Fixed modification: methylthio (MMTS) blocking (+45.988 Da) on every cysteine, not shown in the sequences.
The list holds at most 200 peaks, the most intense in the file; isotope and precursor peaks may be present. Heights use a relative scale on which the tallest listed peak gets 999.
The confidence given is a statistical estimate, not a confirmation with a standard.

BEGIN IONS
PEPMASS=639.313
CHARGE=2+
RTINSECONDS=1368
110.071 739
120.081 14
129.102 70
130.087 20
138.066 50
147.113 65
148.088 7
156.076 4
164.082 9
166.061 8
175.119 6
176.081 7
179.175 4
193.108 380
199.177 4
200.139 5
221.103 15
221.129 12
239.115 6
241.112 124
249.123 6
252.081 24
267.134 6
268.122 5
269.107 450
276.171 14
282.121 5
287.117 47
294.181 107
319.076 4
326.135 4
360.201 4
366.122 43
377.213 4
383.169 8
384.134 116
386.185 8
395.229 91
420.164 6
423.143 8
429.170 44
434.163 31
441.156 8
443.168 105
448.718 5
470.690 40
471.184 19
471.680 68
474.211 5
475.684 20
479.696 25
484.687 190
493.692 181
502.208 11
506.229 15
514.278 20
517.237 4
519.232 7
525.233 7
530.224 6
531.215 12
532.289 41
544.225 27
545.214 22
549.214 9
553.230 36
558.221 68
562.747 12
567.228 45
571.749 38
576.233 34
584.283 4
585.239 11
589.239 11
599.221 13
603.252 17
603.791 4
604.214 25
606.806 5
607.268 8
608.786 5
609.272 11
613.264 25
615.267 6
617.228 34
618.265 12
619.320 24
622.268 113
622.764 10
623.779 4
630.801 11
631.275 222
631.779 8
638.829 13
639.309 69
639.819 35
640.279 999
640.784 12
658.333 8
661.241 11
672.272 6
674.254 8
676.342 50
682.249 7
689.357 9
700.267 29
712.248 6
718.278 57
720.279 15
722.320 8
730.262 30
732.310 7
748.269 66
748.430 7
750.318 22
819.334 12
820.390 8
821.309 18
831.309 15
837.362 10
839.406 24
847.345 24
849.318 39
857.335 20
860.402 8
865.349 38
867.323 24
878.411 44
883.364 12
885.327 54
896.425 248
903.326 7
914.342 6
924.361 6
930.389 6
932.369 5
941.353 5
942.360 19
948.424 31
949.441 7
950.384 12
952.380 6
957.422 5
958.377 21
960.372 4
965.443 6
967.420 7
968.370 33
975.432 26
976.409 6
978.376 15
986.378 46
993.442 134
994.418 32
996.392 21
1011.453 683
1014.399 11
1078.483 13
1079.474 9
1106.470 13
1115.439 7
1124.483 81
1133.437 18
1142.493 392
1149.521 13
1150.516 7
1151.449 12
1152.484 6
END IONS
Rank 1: not identified

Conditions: The origin of the sample is Rattus norvegicus. The sample: strain: BXH6 recombinant inbred; material: liver; genotype: Tuft1 nonsense mutant. The digesting enzyme was trypsin. MS2 spectra: HCD, acquired on Orbitrap Exploris 480.